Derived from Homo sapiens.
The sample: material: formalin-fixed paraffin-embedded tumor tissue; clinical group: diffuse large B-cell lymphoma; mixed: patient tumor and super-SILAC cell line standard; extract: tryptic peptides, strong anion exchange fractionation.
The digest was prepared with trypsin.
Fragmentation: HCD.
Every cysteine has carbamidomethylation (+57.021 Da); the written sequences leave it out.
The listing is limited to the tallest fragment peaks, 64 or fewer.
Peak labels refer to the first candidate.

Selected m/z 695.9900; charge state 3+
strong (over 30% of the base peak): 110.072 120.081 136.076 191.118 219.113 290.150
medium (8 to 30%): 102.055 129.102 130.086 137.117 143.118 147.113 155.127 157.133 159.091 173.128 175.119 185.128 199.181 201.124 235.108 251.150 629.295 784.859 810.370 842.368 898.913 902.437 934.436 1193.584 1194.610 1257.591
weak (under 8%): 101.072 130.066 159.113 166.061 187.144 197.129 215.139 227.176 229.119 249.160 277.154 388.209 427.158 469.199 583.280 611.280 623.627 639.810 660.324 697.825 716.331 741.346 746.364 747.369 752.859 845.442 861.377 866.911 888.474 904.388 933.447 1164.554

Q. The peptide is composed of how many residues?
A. It contains 17 residues.

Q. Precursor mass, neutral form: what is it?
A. From (m/z − 1.00728) × 3 we get 2084.948 Da.

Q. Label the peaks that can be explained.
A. 175.119 is y1 +R, 861.377 is y6, 1257.591 is y9 +PWL, 629.295 is y9^2, 697.825 is y10^2 +H, 741.346 is y11^2 +S, 784.859 is y12^2 +S, 842.368 is y13^2 +D, 898.913 is y14^2 +I, 934.436 is y15^2 +A, 219.113 is b2 +AF, 290.150 is b3 +A, 746.364 is b13^2, 1193.584 is y9-CH4SO, 752.859 is y12-CH4SO^2, 810.370 is y13-CH4SO^2, 866.911 is y14-CH4SO^2, 902.437 is y15-CH4SO^2, 191.118 is a2, 157.133 is AI-CO internal, 185.128 is AI internal, 201.124 is ID-CO internal, 229.119 is ID internal, 251.150 is LH internal, 427.158 is DSSH internal, 102.055 is E immonium, 110.072 is H immonium, 120.081 is F immonium, 159.091 is W immonium

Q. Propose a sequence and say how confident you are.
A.
1. AFAIDSSHPWLHECM[Oxidation]IR (0.99)

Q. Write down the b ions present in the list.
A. b2, b3 and b13.